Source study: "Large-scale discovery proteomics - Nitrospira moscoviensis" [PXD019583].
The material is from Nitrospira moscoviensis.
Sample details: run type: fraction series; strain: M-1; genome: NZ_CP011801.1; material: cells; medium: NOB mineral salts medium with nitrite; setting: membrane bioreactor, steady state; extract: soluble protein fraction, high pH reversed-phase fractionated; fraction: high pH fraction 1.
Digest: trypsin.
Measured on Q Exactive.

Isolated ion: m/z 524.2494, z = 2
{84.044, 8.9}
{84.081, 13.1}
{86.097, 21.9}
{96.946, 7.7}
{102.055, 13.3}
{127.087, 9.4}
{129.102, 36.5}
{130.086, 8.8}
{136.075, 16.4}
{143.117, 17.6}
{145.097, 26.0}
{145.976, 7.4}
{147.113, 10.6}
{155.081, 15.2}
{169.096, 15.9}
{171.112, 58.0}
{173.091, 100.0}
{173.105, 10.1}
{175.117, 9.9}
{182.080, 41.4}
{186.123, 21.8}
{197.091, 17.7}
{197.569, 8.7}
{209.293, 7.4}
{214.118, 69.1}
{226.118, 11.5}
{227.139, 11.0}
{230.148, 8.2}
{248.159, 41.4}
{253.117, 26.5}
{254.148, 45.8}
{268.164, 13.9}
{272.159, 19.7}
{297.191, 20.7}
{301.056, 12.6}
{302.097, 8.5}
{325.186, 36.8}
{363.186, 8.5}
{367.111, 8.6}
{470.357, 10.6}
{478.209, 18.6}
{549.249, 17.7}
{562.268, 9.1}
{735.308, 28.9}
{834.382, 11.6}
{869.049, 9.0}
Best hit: VNVADAN[+0.9840]DTK
Certainty: firm
Mods: deamidation on N7
Monoisotopic mass: 1046.4880 Da
Precursor error: -3.6 ppm
Matched intensity: 34%
Source protein: 3-oxoacyl-[acyl-carrier-protein] reductase (fabG, A0A0K2G836)
Location: 61-70
Residues the ladder does not order: V1-N2, A4-D5
Explained peaks: K-NH3 immonium at 84.081 | y1-H2O at 129.102 | y1-NH3 at 130.086 | y1 at 147.113 | a2 at 186.123 | b2-NH3 at 197.091 | b2 at 214.118 | y2-H2O at 230.148 | y2 at 248.159 | DAN[+0.9840] internal at 302.097 | y3 at 363.186 | y4 at 478.209 | y5 at 549.249 | y7 at 735.308 | y8 at 834.382